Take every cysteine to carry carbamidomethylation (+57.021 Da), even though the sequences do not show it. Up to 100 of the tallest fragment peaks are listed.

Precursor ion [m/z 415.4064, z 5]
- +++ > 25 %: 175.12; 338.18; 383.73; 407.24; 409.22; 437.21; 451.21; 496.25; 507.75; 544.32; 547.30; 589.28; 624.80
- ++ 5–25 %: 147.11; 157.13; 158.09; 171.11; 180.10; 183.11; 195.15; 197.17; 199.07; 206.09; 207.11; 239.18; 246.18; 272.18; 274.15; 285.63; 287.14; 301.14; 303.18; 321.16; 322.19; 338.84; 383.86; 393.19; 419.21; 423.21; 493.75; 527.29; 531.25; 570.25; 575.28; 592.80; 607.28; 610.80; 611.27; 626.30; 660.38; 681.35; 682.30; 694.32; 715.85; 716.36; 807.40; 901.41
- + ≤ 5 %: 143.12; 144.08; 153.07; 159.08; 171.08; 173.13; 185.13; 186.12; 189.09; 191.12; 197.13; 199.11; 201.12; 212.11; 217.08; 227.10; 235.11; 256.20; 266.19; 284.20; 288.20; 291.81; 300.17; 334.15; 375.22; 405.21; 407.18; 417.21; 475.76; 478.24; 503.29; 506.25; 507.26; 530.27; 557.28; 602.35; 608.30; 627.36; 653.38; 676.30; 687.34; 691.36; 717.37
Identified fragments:
y1 +R 175.12
y2 +Y 338.18
y3 +A 409.22
y4 +S 496.25
b3 +RHE 423.21
b3^2 212.11
b4 +M[+15.9949] 570.25
b4^2 285.63
b5^2 +P 334.15
b7 +PH 901.41
b7^2 451.21
b7^3 301.14
b8^2 +I 507.75
b8^3 338.84
b9^2 +Y 589.28
b9^3 393.19
b10^2 +A 624.80
b11^2 +I 681.35
y1-NH3 158.09
y2-NH3 321.16
y4-H2O 478.24
y5-H2O 607.28
y6-H2O 694.32
y7-H2O 807.40
b4-CH4SO 506.25
b12-H2O^2 715.85
internal AI-CO 157.13
internal SA 159.08
internal IS-CO 173.13
internal IS-H2O 183.11
internal AI 185.13
internal SE-CO 189.09
internal SE-H2O 199.07
internal IS 201.12
internal YA-CO 207.11
internal SE 217.08
internal YA 235.11
b12-H2O^2 iso1 716.36
Best match: RHEM[+15.9949]PPHIYAISESAYR, 99%
Chemical formula: C91H137N27O27S
Monoisotopic mass: 2071.9898 Da
Intensity explained: 54%
Bonds covered: 12 of 16

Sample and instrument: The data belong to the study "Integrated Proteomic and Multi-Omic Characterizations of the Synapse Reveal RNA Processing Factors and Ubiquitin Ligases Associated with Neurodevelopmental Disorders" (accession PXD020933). The study's record names Homo sapiens and Mus musculus. Sample conditions: material: cortex; genotype: wild type; treatment: immunoprecipitation with anti-CUL3; time: adult; extract: immunoprecipitate. Proteolytic enzyme: trypsin. Mass spectrometer Q Exactive, fragmentation HCD.